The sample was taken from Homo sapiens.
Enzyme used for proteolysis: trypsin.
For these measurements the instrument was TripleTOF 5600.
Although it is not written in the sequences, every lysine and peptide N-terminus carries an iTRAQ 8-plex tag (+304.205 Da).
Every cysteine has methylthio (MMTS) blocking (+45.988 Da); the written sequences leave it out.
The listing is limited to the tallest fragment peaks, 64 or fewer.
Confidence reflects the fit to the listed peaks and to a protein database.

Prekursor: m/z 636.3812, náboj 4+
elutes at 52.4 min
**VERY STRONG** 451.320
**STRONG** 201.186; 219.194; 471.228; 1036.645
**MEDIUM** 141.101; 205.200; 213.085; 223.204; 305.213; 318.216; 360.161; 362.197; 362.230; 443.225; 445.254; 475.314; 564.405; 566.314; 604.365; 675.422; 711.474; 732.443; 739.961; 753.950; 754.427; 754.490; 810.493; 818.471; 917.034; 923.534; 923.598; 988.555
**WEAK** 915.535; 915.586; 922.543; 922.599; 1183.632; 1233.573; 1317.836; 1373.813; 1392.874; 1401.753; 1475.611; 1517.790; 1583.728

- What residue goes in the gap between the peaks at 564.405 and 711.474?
  Peak-to-peak difference 147.069; matches phenylalanine (F), residue mass 147.068.

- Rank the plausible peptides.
  GIEKPPFELPDFIK - confident

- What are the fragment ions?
  y1 (451.320), b4 (1036.645), internal PPFE (471.228), y5 (923.534), b3 (604.365), b1 (362.230), y2 (564.405), y3 (711.474), b2 (475.314), whole tag (305.213), b8(2+) (753.950), b9(2+) (810.493)

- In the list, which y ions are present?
  y1, y2, y3 and y5.

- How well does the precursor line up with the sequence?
  Error -0.7 ppm vs. calculated m/z 636.3816.

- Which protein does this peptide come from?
  Splicing factor 3B subunit 2 (SF3B2, Q13435), residues 516 to 529.

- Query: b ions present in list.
  b1, b2, b3, b4, b8 and b9.